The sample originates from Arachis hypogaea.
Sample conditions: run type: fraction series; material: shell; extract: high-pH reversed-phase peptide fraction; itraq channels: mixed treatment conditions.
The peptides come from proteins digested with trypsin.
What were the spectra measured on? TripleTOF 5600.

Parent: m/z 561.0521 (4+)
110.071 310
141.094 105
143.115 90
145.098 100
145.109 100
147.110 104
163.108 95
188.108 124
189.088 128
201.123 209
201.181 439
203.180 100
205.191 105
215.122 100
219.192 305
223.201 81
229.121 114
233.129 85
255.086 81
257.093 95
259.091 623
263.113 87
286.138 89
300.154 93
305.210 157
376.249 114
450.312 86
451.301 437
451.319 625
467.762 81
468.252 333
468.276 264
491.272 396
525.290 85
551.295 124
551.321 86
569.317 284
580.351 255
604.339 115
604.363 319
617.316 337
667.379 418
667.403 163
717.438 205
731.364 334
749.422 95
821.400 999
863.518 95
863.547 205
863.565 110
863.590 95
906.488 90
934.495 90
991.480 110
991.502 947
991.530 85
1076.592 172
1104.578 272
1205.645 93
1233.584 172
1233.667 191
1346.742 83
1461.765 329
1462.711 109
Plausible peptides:
* [iTRAQ8plex]-YTHDLGLELDLSEK[iTRAQ8plex] [0.99]
Elemental formula: C86[13C]14H161N23[15N]2O32 | Precursor mass error: -15.9 ppm | Matched intensity: 51% | Cleavages seen: 12 of 13 | Precursor neutral mass: 2240.179 Da | Order not shown by the fragments: H3-D4
Ions assigned: 821.40 (b4), 991.50 (b6), 451.32 (y1), 617.32 (b8^2), 731.36 (b10^2), 1461.77 (b10), 110.07 (Imm-H), 569.32 (b2), 1104.58 (b7), 468.28 (b1), 580.35 (y2), 201.12 (int LS), 1233.67 (b8), 1076.59 (a7), 667.40 (y3), 305.21 (cleaved tag), 229.12 (int DL), 300.15 (int GLE), 1205.65 (a8), 934.50 (b5), 906.49 (a5), 286.14 (int DLG), 551.32 (b2-H2O), 991.53 (y6-NH3), 1346.74 (b9), 467.76 (b5^2)